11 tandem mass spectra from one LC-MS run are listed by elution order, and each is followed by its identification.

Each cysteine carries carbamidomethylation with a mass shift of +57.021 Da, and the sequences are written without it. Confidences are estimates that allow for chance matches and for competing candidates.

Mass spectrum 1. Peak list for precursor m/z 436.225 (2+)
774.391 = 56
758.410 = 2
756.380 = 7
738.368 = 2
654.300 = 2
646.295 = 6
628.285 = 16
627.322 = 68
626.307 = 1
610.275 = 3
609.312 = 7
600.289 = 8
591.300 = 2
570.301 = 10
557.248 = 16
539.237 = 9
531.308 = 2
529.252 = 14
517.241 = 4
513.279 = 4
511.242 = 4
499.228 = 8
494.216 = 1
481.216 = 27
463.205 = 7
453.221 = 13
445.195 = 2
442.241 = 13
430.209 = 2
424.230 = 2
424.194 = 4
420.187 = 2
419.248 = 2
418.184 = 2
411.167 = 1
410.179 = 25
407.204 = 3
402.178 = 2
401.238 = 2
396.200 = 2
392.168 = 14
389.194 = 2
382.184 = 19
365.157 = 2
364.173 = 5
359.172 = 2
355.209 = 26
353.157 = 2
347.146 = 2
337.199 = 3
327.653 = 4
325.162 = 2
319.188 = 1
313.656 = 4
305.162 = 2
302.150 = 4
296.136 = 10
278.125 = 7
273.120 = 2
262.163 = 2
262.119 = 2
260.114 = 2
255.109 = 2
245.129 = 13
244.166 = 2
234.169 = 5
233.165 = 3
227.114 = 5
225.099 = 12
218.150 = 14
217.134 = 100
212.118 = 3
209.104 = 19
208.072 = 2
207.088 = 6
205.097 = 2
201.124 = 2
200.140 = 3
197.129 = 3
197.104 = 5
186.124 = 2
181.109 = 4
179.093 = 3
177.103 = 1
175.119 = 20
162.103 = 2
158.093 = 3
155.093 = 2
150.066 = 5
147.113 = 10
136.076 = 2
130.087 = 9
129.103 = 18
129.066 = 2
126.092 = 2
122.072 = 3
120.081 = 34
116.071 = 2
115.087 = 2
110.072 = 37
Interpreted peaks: y1 +K = 147.113; y2 +P = 244.166; b4 = 410.179; b5 +F = 557.248; b6 +A = 628.285; y1-H2O = 129.103; y1-NH3 = 130.087; b4-H2O = 392.168; b5-H2O = 539.237; b6-H2O = 610.275; a4 = 382.184; a5 = 529.252; a6 = 600.289; int(GQS-H2O) = 255.109; int(GQS) = 273.120; int(GQSF) = 420.187; Imm-H = 110.072; Imm-F = 120.081
Possible peptides:
- HGQSFAPK [0.90]
Calculated monoisotopic mass: 870.4348 Da | Matched intensity: 28% | Protein's organism: Mus musculus | Observed mass: 870.435 Da | Order taken from the database: H1-S4

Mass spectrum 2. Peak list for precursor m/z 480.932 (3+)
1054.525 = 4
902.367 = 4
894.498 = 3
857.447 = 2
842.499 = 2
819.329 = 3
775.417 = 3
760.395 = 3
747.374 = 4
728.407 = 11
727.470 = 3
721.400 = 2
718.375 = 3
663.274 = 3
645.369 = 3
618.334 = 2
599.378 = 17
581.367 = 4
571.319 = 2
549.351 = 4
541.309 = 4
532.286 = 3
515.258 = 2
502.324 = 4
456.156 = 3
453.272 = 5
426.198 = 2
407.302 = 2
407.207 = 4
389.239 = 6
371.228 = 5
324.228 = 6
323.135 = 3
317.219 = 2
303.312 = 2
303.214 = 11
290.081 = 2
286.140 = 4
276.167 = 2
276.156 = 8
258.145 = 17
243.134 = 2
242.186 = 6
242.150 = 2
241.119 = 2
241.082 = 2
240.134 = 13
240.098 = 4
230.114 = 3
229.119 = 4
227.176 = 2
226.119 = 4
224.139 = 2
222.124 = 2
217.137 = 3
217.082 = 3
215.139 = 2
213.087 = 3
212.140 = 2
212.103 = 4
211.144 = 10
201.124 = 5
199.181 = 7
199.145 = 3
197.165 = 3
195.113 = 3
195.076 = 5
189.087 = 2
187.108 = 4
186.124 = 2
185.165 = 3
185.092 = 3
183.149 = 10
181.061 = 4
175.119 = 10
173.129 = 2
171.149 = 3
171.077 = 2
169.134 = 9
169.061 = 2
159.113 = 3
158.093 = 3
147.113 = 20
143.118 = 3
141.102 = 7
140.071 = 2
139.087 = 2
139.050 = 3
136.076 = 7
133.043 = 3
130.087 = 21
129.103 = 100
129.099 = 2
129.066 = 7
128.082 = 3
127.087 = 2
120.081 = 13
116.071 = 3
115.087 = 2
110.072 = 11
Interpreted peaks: y1 +R = 175.119; y2 +K = 303.214; y4 +ND = 532.286; y6 +PV = 728.407; y7 +E = 857.447; b2 +LL = 227.176; y1-NH3 = 158.093; y4-NH3 = 515.258; a2 = 199.181
Possible peptides:
- LLQTQEPVNDKR [0.90]
Calculated monoisotopic mass: 1439.7732 Da | Matched intensity: 9% | Protein's organism: Mus musculus | Observed mass: 1439.774 Da | Order taken from the database: Q3-Q5, P7-V8, N9-D10

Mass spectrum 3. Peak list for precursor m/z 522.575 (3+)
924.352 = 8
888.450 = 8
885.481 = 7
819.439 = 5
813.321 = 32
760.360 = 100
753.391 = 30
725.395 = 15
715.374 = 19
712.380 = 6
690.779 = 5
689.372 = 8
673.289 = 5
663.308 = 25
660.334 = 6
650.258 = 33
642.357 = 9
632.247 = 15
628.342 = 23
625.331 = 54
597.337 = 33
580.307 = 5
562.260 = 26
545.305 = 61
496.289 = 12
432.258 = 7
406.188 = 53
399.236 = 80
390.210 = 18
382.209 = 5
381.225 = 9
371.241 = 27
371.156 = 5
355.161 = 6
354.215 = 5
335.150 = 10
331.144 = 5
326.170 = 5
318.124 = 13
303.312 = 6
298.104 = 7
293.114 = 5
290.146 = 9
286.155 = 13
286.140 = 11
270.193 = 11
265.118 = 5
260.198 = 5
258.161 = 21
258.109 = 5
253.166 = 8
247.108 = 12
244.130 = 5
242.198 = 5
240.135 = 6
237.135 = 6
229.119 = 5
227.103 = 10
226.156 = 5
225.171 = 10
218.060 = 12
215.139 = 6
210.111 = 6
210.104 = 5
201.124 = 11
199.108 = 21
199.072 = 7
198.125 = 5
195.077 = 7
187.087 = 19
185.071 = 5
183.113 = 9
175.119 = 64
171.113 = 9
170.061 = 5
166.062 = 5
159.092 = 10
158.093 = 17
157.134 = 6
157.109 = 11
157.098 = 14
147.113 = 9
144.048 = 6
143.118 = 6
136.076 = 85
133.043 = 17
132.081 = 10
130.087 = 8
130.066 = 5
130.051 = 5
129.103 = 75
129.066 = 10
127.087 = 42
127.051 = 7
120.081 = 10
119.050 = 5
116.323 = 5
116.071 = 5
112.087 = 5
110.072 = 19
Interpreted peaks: y1 +R = 175.119; y2 +C = 335.150; y3 +A = 406.188; y5 +ED = 650.258; y6 +Y = 813.321; b2 +RL = 270.193; b3 +E = 399.236; b4 +P = 496.289; b5 +E = 625.331; b6 +Q = 753.391; y1-H2O = 157.109; y1-NH3 = 158.093; y2-NH3 = 318.124; y5-H2O = 632.247; y7-NH3 = 924.352; b2-NH3 = 253.166; b2-NH3++ = 127.087; b3-H2O = 381.225; b3-NH3 = 382.209; b4-NH3++ = 240.135; a2 = 242.198; a3 = 371.241; a5 = 597.337; a6 = 725.395; int(PEQ) = 355.161; Imm-R-NH3 = 112.087; Imm-C(cam) = 133.043; Imm-Y = 136.076
Possible peptides:
- RLEPEQYEDACR [0.99]
Calculated monoisotopic mass: 1564.6940 Da | Matched intensity: 45% | Observed mass: 1564.703 Da | Order taken from the database: R1-L2, E8-D9

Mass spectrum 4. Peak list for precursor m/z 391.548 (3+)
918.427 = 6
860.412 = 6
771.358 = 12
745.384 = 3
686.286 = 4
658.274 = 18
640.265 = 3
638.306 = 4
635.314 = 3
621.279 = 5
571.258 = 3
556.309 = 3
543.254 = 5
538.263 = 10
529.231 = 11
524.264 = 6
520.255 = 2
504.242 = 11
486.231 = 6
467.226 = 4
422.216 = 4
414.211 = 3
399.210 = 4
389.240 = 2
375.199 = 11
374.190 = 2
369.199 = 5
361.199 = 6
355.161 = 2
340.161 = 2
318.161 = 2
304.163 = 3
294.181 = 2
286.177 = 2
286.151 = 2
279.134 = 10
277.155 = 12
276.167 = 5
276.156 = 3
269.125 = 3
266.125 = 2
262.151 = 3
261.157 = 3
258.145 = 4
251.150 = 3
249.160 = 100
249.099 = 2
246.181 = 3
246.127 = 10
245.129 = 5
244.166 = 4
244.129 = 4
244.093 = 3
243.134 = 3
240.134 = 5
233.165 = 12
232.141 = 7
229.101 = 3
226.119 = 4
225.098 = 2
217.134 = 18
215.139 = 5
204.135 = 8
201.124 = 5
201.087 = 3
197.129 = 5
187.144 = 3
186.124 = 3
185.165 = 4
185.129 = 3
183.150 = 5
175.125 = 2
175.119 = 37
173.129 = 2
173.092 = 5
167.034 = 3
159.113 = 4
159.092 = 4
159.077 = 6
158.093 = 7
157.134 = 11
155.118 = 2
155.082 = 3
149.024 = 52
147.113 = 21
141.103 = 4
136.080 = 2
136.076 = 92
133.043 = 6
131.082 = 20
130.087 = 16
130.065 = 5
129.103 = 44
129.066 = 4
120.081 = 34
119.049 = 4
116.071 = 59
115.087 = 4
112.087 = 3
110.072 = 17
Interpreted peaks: y1 +R = 175.119; y2 +E = 304.163; y3 +A = 375.199; y4 +E = 504.242; y6 +QL = 745.384; y7 +D = 860.412; b2 +AL = 185.129; b5 +KDQ = 556.309; y1-NH3 = 158.093; y2-H2O = 286.151; y4-H2O = 486.231; a2 = 157.134; Imm-R-NH3 = 112.087
Possible peptides:
- ALKDQLEAER [0.90]
Calculated monoisotopic mass: 1171.6197 Da | Matched intensity: 11% | Protein's organism: Mus musculus | Observed mass: 1171.622 Da | Order taken from the database: A1-L2

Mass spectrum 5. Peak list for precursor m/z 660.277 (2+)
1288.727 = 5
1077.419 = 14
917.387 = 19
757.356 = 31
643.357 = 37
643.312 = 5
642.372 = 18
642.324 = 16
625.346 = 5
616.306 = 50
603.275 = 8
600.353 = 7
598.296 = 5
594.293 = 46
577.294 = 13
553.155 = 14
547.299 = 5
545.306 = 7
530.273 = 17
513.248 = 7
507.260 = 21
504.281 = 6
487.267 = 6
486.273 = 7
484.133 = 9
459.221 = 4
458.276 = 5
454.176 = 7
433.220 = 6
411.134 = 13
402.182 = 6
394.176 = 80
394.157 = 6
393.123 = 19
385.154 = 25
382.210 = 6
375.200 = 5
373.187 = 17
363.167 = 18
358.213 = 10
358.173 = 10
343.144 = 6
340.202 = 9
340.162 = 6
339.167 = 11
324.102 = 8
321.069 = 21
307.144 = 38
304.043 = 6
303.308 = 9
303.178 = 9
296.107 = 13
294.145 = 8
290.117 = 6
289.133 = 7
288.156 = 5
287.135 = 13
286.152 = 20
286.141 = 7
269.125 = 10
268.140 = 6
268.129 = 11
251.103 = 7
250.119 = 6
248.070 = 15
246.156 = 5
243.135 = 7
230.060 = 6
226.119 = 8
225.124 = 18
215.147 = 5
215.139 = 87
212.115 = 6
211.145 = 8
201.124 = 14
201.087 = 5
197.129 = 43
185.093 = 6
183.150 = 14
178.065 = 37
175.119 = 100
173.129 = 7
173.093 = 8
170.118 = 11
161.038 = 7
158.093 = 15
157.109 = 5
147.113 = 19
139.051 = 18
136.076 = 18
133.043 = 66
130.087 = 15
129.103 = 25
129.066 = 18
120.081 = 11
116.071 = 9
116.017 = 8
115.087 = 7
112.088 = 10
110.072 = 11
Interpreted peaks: y1 +K = 147.113; y2 +C = 307.144; y3 +S = 394.176; y4 +I = 507.260; y5 +S = 594.293; y6 +Y = 757.356; y7 +C = 917.387; y8 +C = 1077.419; b2 +EI = 243.135; y1-H2O = 129.103; y1-NH3 = 130.087; y2-NH3 = 290.117; y5-NH3++ = 289.133; b2-H2O = 225.124; b3-H2O = 385.154; a2 = 215.139; int(SIS) = 288.156; int(CYS-H2O) = 393.123; int(CYS) = 411.134; int(CCY) = 484.133; Imm-C(cam) = 133.043; Imm-Y = 136.076
Possible peptides:
- EICCYSISCK [0.99]
Calculated monoisotopic mass: 1318.5356 Da | Matched intensity: 38% | Observed mass: 1318.539 Da | Order taken from the database: E1-I2

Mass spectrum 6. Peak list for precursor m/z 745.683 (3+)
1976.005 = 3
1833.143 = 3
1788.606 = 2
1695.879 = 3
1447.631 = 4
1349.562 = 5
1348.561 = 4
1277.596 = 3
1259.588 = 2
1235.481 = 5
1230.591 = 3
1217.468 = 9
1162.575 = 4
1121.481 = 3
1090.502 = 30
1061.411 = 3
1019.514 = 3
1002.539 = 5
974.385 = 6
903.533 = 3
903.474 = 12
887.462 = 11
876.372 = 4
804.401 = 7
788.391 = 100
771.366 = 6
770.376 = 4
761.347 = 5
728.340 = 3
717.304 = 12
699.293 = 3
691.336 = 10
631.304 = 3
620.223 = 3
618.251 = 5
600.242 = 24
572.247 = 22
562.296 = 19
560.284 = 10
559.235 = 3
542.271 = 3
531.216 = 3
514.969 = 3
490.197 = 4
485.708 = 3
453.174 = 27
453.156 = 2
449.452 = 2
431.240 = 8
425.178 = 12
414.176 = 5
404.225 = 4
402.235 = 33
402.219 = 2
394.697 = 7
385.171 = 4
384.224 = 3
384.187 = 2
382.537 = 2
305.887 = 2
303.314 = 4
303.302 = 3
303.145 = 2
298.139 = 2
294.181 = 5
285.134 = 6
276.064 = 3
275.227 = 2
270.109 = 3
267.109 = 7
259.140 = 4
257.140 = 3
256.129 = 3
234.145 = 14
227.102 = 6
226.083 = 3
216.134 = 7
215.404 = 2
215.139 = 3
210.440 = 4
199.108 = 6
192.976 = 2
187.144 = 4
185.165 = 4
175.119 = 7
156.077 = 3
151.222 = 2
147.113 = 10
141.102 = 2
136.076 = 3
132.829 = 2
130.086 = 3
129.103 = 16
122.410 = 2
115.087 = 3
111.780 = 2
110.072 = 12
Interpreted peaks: y1 +R = 175.119; y4 +GAT = 404.225; y6 +GT = 562.296; y7 +E = 691.336; y8 +P = 788.391; y8++ = 394.697; y9 +V = 887.462; b5 = 559.235; b7 +TG = 717.304; b9 +PC = 974.385; b10 +S = 1061.411; b10++ = 531.216; b12 +SS = 1235.481; b12++ = 618.251; b13 +L = 1348.561; b14 +V = 1447.631; y2-NH3 = 259.140; y8-H2O = 770.376; y8-NH3 = 771.366; b7-H2O = 699.293; b12-H2O = 1217.468; int(TGP) = 256.129; int(ETGP) = 385.171; b13 13C = 1349.562
Possible peptides:
- KGDEETGPCSSSLVPEGTGATR [0.99]
Calculated monoisotopic mass: 2234.0121 Da | Matched intensity: 36% | Protein's organism: Mus musculus | Observed mass: 2234.027 Da | Order taken from the database: K1-E5, T6-G7, P8-C9, G17-T18, G19-T21

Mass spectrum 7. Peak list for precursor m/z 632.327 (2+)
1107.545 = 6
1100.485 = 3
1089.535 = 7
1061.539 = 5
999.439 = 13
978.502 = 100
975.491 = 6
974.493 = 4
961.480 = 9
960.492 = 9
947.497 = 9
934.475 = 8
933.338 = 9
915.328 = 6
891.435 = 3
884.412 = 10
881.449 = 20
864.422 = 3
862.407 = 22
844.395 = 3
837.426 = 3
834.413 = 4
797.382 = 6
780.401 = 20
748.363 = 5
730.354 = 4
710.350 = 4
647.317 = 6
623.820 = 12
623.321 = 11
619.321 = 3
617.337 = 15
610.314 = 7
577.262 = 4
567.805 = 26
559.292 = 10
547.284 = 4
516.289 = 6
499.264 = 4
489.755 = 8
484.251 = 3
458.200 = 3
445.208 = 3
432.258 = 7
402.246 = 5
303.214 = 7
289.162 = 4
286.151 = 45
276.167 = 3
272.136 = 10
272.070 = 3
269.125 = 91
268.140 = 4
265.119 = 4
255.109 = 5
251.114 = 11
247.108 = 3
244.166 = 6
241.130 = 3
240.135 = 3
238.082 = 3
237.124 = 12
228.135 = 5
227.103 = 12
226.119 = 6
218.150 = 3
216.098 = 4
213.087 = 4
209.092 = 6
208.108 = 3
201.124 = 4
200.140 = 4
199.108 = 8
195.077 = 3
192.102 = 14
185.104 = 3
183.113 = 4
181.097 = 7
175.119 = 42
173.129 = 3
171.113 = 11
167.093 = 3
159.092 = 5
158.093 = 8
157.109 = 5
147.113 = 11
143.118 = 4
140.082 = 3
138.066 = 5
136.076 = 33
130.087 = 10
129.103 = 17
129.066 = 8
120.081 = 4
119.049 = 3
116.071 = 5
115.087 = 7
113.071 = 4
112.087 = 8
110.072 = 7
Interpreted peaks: y1 +R = 175.119; y2 +N = 289.162; y3 +L = 402.246; y4 +N = 516.289; b2 +KA = 200.140; b5 +AEF = 547.284; b7 +NS = 748.363; b8 +N = 862.407; b9 +L = 975.491; b10 +N = 1089.535; y1-H2O = 157.109; y1-NH3 = 158.093; y2-NH3 = 272.136; y4-NH3 = 499.264; b2-NH3 = 183.113; b7-H2O = 730.354; b8-H2O = 844.395; a8 = 834.413; a9 = 947.497; a10 = 1061.539; parent-H2O++ = 623.321; parent-NH3++ = 623.820; Imm-R-NH3 = 112.087; Imm-F = 120.081
Possible peptides:
- KAAEFNSNLNR [0.99]
Calculated monoisotopic mass: 1262.6367 Da | Matched intensity: 21% | Protein's organism: Mus musculus | Observed mass: 1262.639 Da | Order taken from the database: K1-A2, A3-F5, N6-S7

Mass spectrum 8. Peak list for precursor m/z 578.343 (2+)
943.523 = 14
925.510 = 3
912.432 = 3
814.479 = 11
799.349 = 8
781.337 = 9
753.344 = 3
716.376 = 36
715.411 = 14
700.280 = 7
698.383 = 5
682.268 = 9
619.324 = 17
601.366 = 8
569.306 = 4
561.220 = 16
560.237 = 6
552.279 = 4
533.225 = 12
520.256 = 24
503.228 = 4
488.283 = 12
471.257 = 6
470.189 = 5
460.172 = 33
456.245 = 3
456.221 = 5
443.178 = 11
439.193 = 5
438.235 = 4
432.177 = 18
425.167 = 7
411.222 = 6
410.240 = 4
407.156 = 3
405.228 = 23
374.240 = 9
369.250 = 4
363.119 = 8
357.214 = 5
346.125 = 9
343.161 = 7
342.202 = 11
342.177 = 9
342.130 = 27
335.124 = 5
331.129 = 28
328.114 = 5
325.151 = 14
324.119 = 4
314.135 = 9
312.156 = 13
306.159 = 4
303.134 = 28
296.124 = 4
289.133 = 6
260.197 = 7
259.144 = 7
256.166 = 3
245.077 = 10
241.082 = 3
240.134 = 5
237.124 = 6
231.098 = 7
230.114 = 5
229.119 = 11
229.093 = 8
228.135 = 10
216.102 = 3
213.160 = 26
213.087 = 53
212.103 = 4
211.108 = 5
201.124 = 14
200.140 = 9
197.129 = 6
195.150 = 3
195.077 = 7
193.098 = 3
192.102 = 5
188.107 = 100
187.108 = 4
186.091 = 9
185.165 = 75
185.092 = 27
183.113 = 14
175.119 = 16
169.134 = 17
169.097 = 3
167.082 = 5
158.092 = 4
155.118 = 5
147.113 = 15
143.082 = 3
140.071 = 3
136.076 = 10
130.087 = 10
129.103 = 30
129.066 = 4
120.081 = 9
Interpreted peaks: y1 +K = 147.113; y2 +I = 260.197; y3 +N = 374.240; y4 +N = 488.283; y5 +L = 601.366; y6 +N = 715.411; y7 +V = 814.479; y8 +E = 943.523; b2 +LV = 213.160; b3 +E = 342.202; y1-H2O = 129.103; y1-NH3 = 130.087; y3-NH3 = 357.214; y4-NH3 = 471.257; y6-NH3 = 698.383; y8-H2O = 925.510; b2-H2O = 195.150; a2 = 185.165; int(EVN-H2O) = 325.151; int(NLN) = 342.177; int(EVN) = 343.161; int(NLNN) = 456.221; int(EVNL) = 456.245
Possible peptides:
- LVEVNLNNIK [0.99]
Calculated monoisotopic mass: 1154.6659 Da | Matched intensity: 26% | Protein's organism: Mus musculus | Observed mass: 1154.671 Da | Order taken from the database: L1-V2

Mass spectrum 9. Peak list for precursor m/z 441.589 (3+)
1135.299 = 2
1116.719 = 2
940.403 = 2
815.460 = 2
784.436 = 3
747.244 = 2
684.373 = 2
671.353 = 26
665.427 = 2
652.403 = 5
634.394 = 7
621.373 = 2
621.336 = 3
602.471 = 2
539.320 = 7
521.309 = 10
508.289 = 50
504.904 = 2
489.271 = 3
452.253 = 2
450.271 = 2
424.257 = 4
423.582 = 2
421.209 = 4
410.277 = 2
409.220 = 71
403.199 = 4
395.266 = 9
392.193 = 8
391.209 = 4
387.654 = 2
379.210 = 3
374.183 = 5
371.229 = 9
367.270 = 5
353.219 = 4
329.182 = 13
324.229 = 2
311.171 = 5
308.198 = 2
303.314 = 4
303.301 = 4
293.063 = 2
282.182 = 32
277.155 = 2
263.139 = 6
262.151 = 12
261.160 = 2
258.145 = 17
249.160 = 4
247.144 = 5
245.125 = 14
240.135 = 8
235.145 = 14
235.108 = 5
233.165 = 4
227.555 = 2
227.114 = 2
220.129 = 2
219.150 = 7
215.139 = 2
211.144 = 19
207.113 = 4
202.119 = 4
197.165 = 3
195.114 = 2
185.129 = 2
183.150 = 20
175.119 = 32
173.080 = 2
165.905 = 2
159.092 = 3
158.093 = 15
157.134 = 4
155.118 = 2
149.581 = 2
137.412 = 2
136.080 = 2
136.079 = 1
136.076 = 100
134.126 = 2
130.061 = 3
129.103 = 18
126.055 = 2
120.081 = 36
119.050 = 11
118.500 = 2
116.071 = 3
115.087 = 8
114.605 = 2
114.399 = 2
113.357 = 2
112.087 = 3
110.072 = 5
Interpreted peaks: y1 +R = 175.119; y2 +S = 262.151; y3 +F = 409.220; y4 +V = 508.289; y5 +Y = 671.353; y6 +L = 784.436; b2 +EK = 258.145; b5 +PLA = 539.320; b6 +L = 652.403; b7 +Y = 815.460; y1-NH3 = 158.093; y2-NH3 = 245.125; y3-H2O = 391.209; y3-NH3 = 392.193; b2-H2O = 240.135; b4-H2O = 450.271; b5-H2O = 521.309; b5-H2O++ = 261.160; b6-H2O = 634.394; int(LA-CO) = 157.134; int(PL-CO) = 183.150; int(LA) = 185.129; int(FS-CO) = 207.113; int(PL) = 211.144; int(VF-CO) = 219.150; int(FS) = 235.108; int(YV-CO) = 235.145; int(VF) = 247.144; int(LY-CO) = 249.160; int(YV) = 263.139; int(LY) = 277.155; int(PLA) = 282.182; int(PLAL) = 395.266; int(KPLA) = 410.277; Imm-R-NH3 = 112.087; Imm-F = 120.081; Imm-Y = 136.076
Possible peptides:
- EKPLALYVFSR [0.90]
- EKLPALYVFSR [0.10]
Calculated monoisotopic mass: 1321.7394 Da | Matched intensity: 75% | Observed mass: 1321.745 Da | Order taken from the database: E1-K2, P3-A5

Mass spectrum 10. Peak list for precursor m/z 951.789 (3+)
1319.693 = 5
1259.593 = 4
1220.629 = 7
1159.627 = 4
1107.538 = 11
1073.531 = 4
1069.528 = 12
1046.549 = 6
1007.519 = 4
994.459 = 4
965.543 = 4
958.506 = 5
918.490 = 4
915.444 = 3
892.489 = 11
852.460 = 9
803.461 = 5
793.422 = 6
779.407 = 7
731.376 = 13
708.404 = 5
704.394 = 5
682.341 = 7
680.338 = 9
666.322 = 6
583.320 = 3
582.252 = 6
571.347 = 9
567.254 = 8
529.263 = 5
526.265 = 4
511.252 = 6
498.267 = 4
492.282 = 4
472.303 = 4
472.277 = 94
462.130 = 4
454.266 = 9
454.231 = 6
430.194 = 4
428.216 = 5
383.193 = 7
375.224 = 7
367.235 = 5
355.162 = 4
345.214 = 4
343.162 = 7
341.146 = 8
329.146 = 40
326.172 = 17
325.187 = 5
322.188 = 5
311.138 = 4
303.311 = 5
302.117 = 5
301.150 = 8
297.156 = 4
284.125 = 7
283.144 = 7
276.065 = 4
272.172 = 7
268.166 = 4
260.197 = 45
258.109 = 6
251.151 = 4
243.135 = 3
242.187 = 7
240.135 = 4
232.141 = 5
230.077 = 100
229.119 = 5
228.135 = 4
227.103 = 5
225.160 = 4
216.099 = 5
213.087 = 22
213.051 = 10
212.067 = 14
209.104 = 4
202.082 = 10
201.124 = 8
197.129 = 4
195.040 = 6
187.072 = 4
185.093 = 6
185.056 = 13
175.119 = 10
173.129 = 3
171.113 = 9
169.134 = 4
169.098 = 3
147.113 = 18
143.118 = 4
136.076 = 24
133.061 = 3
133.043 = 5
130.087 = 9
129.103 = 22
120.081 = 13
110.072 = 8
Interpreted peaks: y1 +K = 147.113; y2 +L = 260.197; y3 +D = 375.224; y4 +P = 472.277; y5 +V = 571.347; y6 +C = 731.376; y8 +NL = 958.506; y9 +D = 1073.531; y11 +GE = 1259.593; b2 +DN = 230.077; b3 +V = 329.146; b4 +V = 428.216; b5 +T = 529.263; b9 = 994.459; b10 +I = 1107.538; b11 +L = 1220.629; b12 +V = 1319.693; y1-H2O = 129.103; y1-NH3 = 130.087; y2-H2O = 242.187; y4-H2O = 454.266; b2-H2O = 212.067; b2-NH3 = 213.051; b3-H2O = 311.138; b5-H2O = 511.252; a2 = 202.082; a3 = 301.150; int(VP-CO) = 169.134; int(VT-CO) = 173.129; int(PD-CO) = 185.093; int(GE) = 187.072; int(VP) = 197.129; int(VT) = 201.124; int(AH) = 209.104; int(PD) = 213.087; int(NL) = 228.135; int(DL) = 229.119; int(HI) = 251.151; int(EQ) = 258.109; int(DC) = 276.065; int(AHI) = 322.188; int(PDL) = 326.172; int(DNL) = 343.162; int(TEQA) = 430.194; int(DCGE) = 462.130; Imm-H = 110.072; Imm-C(cam) = 133.043
Possible peptides:
- DNVVTEQAHILVDCGEDNLCVPDLK [0.99]
Calculated monoisotopic mass: 2852.3321 Da | Matched intensity: 65% | Protein's organism: Mus musculus | Observed mass: 2852.345 Da | Order taken from the database: D1-N2, E6-H9, D13-C14, G15-E16, N18-L19

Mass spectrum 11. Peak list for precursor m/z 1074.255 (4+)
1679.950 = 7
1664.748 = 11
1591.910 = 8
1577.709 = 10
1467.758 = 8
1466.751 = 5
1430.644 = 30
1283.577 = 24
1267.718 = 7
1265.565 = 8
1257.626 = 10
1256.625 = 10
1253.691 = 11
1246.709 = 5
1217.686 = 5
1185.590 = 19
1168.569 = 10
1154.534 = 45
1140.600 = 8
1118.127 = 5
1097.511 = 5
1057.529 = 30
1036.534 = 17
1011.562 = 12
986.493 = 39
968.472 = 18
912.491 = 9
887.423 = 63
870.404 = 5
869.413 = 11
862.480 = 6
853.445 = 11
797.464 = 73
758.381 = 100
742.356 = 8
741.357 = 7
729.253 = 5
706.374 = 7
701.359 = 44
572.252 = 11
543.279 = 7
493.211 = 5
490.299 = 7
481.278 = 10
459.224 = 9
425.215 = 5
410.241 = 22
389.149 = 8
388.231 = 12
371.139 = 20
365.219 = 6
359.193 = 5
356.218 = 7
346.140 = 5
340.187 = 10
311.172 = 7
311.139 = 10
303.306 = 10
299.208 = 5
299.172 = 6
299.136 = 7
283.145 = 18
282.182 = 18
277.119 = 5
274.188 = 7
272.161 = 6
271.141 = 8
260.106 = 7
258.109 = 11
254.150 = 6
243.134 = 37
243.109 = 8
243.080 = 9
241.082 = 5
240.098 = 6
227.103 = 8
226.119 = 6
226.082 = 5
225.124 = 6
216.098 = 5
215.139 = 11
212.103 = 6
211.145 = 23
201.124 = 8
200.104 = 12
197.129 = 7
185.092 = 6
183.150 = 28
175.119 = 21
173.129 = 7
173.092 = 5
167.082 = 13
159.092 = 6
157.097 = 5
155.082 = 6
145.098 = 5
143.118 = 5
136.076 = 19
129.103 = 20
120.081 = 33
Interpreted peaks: y1 +R = 175.119; y2 +V = 274.188; y3 +N = 388.231; y6 +PSE = 701.359; y7 +G = 758.381; y8 +E = 887.423; y9 +V = 986.493; y10 +A = 1057.529; y11 +Q = 1185.590; y12 +A = 1256.625; y14 +PL = 1466.751; y20++ = 1036.534; b3 +EMQ = 389.149; y7-NH3 = 741.357; y8-H2O = 869.413; y8-NH3 = 870.404; y11-NH3 = 1168.569; b2-H2O = 243.080; b3-H2O = 371.139; b6-H2O = 729.253; int(AQA) = 271.141; int(PLA) = 282.182; int(QAV) = 299.172; int(PLAQ) = 410.241; int(PLAQA) = 481.278; Imm-F = 120.081; Imm-Y = 136.076; y12 13C = 1257.626; y14 13C = 1467.758
Possible peptides:
- EMQENDASMQNVVFDYLHATAFQGTPLAQAVEGPSENVR [0.90]
Calculated monoisotopic mass: 4292.9743 Da | Matched intensity: 43% | Protein's organism: Mus musculus | Observed mass: 4292.991 Da | Order taken from the database: E1-Q3, E4-A19, T20-T25, P26-L27, P34-E36

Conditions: Species of origin: Mus musculus. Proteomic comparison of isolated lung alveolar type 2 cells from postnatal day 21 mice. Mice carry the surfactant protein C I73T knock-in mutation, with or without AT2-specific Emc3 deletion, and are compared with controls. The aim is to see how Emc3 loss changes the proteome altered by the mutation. Recorded for this sample: strain: C57BL/6J; material: isolated lung alveolar type 2 cells; genotype: wild type (WT/CreERT). Enzyme: trypsin. Instrument and fragmentation method: Q Exactive HF, HCD.